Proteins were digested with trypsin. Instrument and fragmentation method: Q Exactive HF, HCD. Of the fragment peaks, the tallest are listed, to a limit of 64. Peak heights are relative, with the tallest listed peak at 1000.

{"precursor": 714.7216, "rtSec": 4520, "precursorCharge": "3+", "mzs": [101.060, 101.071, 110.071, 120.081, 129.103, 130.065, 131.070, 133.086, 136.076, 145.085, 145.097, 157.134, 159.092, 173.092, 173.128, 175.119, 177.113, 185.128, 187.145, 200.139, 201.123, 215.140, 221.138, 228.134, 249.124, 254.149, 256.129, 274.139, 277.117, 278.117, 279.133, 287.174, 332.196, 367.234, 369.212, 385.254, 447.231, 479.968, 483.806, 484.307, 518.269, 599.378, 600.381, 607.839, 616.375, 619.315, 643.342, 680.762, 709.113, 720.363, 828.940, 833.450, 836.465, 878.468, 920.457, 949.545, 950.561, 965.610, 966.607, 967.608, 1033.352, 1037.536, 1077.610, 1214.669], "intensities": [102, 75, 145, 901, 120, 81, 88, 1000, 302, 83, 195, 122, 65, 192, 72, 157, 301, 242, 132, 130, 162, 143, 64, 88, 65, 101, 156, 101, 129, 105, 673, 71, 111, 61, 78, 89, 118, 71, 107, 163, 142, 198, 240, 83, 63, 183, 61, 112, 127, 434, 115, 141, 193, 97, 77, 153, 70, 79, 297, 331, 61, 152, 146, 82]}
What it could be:
1) TATLVAEELHQLGYSLALGR (0.99)
Modifications: none | Elemental formula: C95H156N26O30 | Calculated mass: 2141.1481 Da | Intensity explained: 22% | Bonds covered: 10 of 19 | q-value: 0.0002
Fragment ions: 175.119 y1 +R | 616.375 y6 | 836.465 y8 +GY | 949.545 y9 +L | 1077.610 y10 +Q | 1214.669 y11 +H | 607.839 y11^2 | 828.940 y15^2 | 878.468 y16^2 +V | 173.092 b2 +TA | 274.139 b3 +T | 256.129 b3-18 | 369.212 b4-18 | 145.097 a2 | 101.071 Q immonium | 110.071 H immonium | 136.076 Y immonium